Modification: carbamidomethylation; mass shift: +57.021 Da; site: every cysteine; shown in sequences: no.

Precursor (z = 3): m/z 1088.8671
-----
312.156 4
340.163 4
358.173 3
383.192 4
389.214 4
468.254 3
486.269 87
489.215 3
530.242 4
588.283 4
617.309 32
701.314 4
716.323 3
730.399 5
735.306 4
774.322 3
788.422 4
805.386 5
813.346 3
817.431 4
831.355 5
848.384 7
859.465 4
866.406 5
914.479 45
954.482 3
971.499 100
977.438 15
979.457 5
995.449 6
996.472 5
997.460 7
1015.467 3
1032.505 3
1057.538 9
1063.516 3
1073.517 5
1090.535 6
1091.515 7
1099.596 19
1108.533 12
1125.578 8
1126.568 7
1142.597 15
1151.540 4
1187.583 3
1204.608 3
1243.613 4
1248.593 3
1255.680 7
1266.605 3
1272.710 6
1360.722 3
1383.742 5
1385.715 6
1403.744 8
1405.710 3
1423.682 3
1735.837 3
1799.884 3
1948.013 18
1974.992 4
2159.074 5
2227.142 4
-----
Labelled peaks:
m/z 389.214: y4
m/z 486.269: y5
m/z 617.309: y6
m/z 730.399: y7
m/z 817.431: y8
m/z 914.479: y9
m/z 971.499: y10
m/z 1142.597: y11
m/z 1255.680: y12
m/z 1383.742: y14
m/z 530.242: b5
m/z 848.384: b8
m/z 995.449: b9
m/z 1108.533: b10
m/z 1266.605: b12
m/z 954.482: y10-NH3
m/z 1125.578: y11-NH3
m/z 1126.568: y24-H2O++
m/z 1423.682: y29-H2O++
m/z 312.156: b3-H2O
m/z 383.192: b4-H2O
m/z 716.323: b7-H2O
m/z 831.355: b8-NH3
m/z 977.438: b9-H2O
m/z 1090.535: b10-H2O
m/z 1091.515: b10-NH3
m/z 1248.593: b12-H2O
m/z 340.163: int. PGGQ
Suggested sequence: ELSAEGFNFIGTGVSGGEEGALK(+43.01)GPSIMPGGQK (0.40)
Observed mass: 3263.579 Da

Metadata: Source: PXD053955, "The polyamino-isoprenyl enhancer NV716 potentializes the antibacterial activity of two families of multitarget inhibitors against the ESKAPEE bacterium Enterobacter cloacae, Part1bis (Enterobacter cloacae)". Taxon: Enterobacter cloacae. Sample conditions: strain: ATCC 23355; material: cell lysate; extract: streptavidin enrichment of click-labelled proteins. Proteins were subjected to digestion with trypsin. The instrument was Q Exactive Plus. The peak lists were processed by MaxQuant, which moves fragments of known charge to their 1+ m/z.